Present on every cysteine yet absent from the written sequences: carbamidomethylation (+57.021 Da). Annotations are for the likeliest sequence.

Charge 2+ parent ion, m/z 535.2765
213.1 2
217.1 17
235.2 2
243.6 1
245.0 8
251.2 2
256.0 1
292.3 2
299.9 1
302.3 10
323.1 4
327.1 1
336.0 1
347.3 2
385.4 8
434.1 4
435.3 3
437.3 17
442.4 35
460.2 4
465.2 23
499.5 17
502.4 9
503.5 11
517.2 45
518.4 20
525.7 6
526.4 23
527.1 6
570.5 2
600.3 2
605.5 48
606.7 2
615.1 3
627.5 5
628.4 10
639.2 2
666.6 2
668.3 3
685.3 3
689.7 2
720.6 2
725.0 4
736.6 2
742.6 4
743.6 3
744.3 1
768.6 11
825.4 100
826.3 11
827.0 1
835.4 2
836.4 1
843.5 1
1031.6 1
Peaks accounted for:
| m/z | ion |
|---|---|
| 217.1 | a2 |
| 302.3 | b3 |
| 385.4 | y3 |
| 437.3 | a4 |
| 442.4 | y4 |
| 465.2 | b4 |
| 526.4 | p-H2O²⁺ |
| 600.3 | a5 |
| 605.5 | y5 |
| 628.4 | b5 |
| 685.3 | b6 |
| 768.6 | y6 |
| 825.4 | y7 |
| 826.3 | y7 M+1 |
Rank 1: [Delta:H(2)C(2)]-AFGYYGPLR, 0.75
Measured neutral mass: 1068.538 Da

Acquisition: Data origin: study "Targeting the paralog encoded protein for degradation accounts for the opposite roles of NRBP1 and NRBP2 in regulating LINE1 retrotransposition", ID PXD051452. Sample source (organism): Homo sapiens. Sample conditions: strain: MCF-7; material: cells; extract: immunoprecipitate, in-gel trypsin digest. Digestion enzyme: trypsin. Fragment masses are of low resolution, good to about 0.5 m/z.